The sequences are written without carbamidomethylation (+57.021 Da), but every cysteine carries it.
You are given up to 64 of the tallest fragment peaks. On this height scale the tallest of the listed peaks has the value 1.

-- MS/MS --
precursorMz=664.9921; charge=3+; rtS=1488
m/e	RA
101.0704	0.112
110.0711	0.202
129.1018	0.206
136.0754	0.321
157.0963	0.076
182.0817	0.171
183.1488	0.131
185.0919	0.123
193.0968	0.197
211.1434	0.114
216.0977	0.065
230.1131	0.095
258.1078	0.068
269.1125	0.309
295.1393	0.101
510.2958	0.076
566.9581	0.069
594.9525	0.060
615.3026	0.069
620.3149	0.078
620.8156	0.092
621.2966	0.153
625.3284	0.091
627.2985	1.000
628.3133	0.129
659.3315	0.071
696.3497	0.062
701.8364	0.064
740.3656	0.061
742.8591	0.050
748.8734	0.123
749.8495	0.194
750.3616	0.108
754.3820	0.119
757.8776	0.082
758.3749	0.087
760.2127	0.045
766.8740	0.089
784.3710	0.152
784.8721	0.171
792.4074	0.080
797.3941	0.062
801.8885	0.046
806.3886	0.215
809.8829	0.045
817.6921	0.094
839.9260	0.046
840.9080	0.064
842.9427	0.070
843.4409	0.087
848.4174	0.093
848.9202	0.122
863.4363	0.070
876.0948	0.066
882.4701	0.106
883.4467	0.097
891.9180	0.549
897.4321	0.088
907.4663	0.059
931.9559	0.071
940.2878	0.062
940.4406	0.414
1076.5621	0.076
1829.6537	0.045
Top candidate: IPSQAQEYGHKEN(+0.98)KISY
Probability correct: 99%
Not ruled out: none close
Modified residues: deamidation on N13
Precursor mass error: -2.2 ppm
Intensity explained: 58%
From protein: Semenogelin-2 (SEMG2, Q02383)
Neutral mass: 1991.954 Da
Marked peaks: [(101.0704, "imm(Q)"), (110.0711, "imm(H)"), (136.0754, "imm(Y)"), (182.0817, "y1"), (183.1488, "a2"), (211.1434, "b2"), (269.1125, "y2"), (510.2958, "y4"), (620.3149, "b11^2"), (620.8156, "b11^2 iso1"), (625.3284, "b6"), (627.2985, "y16^3"), (754.3820, "b7"), (784.3710, "y13^2"), (784.8721, "y13^2 iso1"), (797.3941, "b14-H2O^2"), (806.3886, "b14^2"), (848.4174, "y14^2"), (848.9202, "y14^2 iso1"), (882.4701, "y7"), (891.9180, "y15^2"), (897.4321, "b16-H2O^2"), (940.4406, "y16^2")]

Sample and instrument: Sample from Homo sapiens. MS2 fragmentation method: HCD.